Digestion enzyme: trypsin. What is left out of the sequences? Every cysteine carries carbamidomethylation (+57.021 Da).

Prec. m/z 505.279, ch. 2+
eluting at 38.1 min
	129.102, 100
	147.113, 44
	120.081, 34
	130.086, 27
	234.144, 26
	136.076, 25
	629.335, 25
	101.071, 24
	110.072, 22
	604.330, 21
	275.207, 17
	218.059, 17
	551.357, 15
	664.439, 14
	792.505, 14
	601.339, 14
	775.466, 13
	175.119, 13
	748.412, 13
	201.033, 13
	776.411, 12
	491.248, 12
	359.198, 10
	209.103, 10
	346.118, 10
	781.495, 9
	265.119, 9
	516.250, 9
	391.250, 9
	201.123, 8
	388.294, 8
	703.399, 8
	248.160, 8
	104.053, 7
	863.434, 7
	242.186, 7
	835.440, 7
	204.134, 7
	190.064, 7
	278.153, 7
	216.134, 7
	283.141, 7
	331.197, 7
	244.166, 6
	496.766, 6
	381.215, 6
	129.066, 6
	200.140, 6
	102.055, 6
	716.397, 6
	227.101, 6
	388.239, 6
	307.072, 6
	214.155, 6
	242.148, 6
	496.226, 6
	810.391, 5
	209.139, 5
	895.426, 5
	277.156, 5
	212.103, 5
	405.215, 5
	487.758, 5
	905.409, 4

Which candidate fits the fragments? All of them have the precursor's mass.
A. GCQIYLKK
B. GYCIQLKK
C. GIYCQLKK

Candidate A, GCQIYLKK. The matched b and y ions number 9 for A, 4 for B and 4 for C.

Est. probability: 99%
Annotated peaks:
immonium Q	101.071
y1-H2O	129.102
y1-NH3	130.086
immonium Y	136.076
y1	147.113
a2	190.064
b2	218.059
y2	275.207
b3	346.118
y6-NH3^2	388.239
y3	388.294
int QIY	405.215
prec-NH3^2	496.766
y4	551.357
y5	664.439
y6-NH3	775.466
y6	792.505
b7	863.434